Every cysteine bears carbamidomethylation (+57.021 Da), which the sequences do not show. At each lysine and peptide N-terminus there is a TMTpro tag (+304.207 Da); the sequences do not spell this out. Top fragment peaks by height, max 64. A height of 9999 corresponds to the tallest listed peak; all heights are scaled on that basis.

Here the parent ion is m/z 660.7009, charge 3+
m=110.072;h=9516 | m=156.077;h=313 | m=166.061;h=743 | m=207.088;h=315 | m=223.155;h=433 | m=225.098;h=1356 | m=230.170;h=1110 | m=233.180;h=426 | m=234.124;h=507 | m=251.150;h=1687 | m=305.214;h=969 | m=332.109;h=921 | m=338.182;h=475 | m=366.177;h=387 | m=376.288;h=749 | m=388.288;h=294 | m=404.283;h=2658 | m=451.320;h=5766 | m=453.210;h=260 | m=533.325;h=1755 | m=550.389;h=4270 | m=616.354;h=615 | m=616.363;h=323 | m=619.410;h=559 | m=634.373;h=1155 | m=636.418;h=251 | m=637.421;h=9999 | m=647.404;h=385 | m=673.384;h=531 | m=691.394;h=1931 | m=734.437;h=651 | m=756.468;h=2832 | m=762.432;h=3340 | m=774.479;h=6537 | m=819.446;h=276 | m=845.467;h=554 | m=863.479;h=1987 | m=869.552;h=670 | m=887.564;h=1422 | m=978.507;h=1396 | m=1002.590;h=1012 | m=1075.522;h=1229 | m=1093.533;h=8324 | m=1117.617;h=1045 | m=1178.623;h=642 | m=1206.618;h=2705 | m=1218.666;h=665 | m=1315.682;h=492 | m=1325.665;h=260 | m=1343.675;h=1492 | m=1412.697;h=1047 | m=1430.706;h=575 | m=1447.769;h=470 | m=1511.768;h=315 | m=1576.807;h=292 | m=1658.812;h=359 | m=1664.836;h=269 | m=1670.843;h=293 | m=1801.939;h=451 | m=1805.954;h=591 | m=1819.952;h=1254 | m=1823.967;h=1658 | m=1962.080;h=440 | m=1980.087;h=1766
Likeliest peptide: VETGATN[Deamidated]DIHSVK
Confidence: 0.99
Other possibilities: n/a
Calculated mass: 1979.0821 Da | Precursor error: -0.6 ppm | Share of listed intensity explained: 90% | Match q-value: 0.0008 | Protein match: Filamin-C (FLNC, A0A9F5IMK9) | Protein positions: 1018-1030 | Order not shown by the fragments: none
Ions assigned:
110.072  Imm-H
207.088  int HS-H2O
223.155  int IH-CO
225.098  int HS
251.150  int IH
305.214  tag ion
332.109  int TN[Deamidated]D
338.182  int IHS
366.177  int DIH
376.288  a1
404.283  b1
451.320  y1
453.210  int DIHS
533.325  b2
550.389  y2
616.363  b3-H2O
619.410  y3-H2O
634.373  b3
637.421  y3
673.384  b4-H2O
691.394  b4
734.437  a5
756.468  y4-H2O
762.432  b5
774.479  y4
845.467  b6-H2O
863.479  b6
869.552  y5-H2O
887.564  y5
978.507  b7
1002.590  y6
1075.522  b8-H2O
1093.533  b8
1117.617  y7
1178.623  a9
1206.618  b9
1218.666  y8
1315.682  a10
1325.665  b10-H2O
1343.675  b10
1412.697  b11-H2O
1430.706  b11
1447.769  y11
1511.768  b12-H2O
1576.807  y12
1980.087  precursor

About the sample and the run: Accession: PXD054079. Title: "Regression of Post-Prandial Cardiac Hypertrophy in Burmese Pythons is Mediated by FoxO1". The biological material was derived from Python bivittatus. Recorded for this sample: material: heart ventricle tissue; mixed: pooled feeding timepoints (TMT multiplex). Digestion of the proteins employed trypsin. Instrument for these spectra: Q Exactive HF-X. Fragment m/z values are singly charged equivalents where a charge could be assigned, and as recorded otherwise.